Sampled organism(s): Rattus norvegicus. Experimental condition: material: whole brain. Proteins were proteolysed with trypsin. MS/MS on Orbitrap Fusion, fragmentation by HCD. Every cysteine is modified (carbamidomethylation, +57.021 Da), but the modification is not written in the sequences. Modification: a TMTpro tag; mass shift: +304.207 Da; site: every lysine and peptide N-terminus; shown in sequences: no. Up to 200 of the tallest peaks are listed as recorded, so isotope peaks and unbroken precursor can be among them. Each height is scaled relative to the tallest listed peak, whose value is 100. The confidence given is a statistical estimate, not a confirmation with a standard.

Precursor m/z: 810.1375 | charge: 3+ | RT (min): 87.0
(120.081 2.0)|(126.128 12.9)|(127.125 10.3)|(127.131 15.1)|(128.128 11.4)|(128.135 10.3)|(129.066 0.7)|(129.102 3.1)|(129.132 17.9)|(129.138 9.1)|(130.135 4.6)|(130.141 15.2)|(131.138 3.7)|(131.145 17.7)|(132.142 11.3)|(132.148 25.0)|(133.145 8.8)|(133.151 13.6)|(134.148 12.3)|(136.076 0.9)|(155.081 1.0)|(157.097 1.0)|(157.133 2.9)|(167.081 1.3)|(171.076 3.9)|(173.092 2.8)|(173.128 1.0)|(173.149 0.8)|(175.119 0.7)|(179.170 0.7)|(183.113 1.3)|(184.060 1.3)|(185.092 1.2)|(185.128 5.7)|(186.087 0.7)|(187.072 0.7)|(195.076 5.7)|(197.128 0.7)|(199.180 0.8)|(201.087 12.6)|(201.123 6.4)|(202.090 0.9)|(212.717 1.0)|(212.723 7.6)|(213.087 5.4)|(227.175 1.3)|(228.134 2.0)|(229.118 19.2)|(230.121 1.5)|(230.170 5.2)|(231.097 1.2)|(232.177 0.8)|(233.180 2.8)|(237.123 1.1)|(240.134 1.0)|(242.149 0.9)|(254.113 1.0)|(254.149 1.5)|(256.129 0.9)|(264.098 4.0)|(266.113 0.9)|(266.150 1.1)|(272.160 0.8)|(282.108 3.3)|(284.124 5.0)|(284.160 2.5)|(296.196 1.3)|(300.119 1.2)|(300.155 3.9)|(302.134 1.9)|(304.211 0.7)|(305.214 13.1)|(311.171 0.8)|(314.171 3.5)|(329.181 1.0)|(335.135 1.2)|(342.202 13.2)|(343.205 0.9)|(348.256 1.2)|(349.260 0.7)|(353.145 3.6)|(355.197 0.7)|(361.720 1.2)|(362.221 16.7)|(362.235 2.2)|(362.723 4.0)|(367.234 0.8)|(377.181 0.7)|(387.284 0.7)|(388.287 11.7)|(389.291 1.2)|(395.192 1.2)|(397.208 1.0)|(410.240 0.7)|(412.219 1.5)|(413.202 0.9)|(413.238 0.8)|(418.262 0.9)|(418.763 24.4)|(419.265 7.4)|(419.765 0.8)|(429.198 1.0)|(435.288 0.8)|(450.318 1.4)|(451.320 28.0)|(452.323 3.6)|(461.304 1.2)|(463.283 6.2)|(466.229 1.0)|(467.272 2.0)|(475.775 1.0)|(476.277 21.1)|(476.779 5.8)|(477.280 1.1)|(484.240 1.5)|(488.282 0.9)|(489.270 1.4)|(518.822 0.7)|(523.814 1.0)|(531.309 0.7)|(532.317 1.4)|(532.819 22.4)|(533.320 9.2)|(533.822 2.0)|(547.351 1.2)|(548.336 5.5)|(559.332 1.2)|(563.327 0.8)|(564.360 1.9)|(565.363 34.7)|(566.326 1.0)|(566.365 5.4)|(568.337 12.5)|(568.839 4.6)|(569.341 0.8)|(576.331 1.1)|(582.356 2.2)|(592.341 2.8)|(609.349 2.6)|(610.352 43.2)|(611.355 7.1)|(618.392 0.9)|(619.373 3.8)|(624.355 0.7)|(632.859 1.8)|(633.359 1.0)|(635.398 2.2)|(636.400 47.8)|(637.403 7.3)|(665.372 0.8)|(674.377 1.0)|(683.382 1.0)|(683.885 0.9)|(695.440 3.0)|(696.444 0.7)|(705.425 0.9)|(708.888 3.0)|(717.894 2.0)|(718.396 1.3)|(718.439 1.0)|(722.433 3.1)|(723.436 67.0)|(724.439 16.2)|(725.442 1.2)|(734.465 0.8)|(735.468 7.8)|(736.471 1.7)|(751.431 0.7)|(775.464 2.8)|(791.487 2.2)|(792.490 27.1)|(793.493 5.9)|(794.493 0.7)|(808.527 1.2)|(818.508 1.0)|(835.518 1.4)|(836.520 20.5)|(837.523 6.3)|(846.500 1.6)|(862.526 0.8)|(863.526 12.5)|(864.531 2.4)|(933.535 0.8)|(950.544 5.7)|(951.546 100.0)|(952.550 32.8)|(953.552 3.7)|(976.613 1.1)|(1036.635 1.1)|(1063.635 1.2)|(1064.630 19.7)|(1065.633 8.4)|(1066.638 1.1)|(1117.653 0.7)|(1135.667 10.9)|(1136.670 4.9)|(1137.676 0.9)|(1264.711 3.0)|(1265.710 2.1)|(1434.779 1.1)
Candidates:
- GTFLLDLAETSLAGVANK (confidence 0.99)
Modifications: only the fixed ones; Calculated mass: 2427.3870 Da; Residues the ladder does not order: none
Fragment assignments:
120.081  immonium F
126.128  reporter ion
127.125  reporter ion
127.131  reporter ion
128.128  reporter ion
128.135  reporter ion
129.066  int(AG)
129.102  int(GV-CO)
129.132  reporter ion
129.138  reporter ion
130.135  reporter ion
130.141  reporter ion
131.138  reporter ion
131.145  reporter ion
132.142  reporter ion
132.148  reporter ion
133.145  reporter ion
133.151  reporter ion
134.148  reporter ion
157.097  int(GV)
157.133  int(LA-CO)
173.092  int(AE-CO)
173.128  int(SL-CO)
183.113  int(SL-H2O)
185.128  int(LA)
186.087  int(AN)
199.180  int(LL-CO)
201.087  int(AE)
201.123  int(SL)
202.090  int(AE) isotope
213.087  int(ET-H2O)
227.175  int(LL)
228.134  int(AGV)
229.118  int(LD)
230.121  int(LD) isotope
231.097  int(ET)
242.149  int(LAG)
254.149  int(SLA-H2O)
272.160  int(SLA)
284.124  int(AET-H2O)
300.155  int(DLA)
302.134  int(AET)
305.214  intact tag
314.171  int(LAE)
329.181  int(SLAG)
342.202  int(LLD)
343.205  int(LLD) isotope
362.235  b1
413.238  int(LDLA)
429.198  int(DLAE)
435.288  a2
451.320  y1
452.323  y1 isotope
463.283  b2
489.270  int(FLLD)
523.814  y8-NH3++
547.351  y2-H2O
548.336  y2-NH3
565.363  y2
566.365  y2 isotope
582.356  a3
592.341  b3-H2O
610.352  b3
611.355  b3 isotope
618.392  y3-H2O
619.373  y3-NH3
636.400  y3
637.403  y3 isotope
674.377  y11-NH3++
695.440  a4
696.444  a4 isotope
705.425  b4-H2O
718.439  y4-NH3
723.436  b4
724.439  b4 isotope
725.442  b4 2nd isotope
735.468  y4
736.471  y4 isotope
775.464  y5-NH3
792.490  y5
793.493  y5 isotope
794.493  y5 2nd isotope
808.527  a5
818.508  b5-H2O
836.520  b5
837.523  b5 isotope
846.500  y6-NH3
863.526  y6
864.531  y6 isotope
933.535  b6-H2O
951.546  b6
952.550  b6 isotope
953.552  b6 2nd isotope
976.613  y7
1036.635  a7
1063.635  y8
1064.630  b7
1065.633  b7 isotope
1066.638  b7 2nd isotope
1117.653  b8-H2O
1135.667  b8
1136.670  b8 isotope
1137.676  b8 2nd isotope
1264.711  b9
1265.710  b9 isotope
1434.779  b11-H2O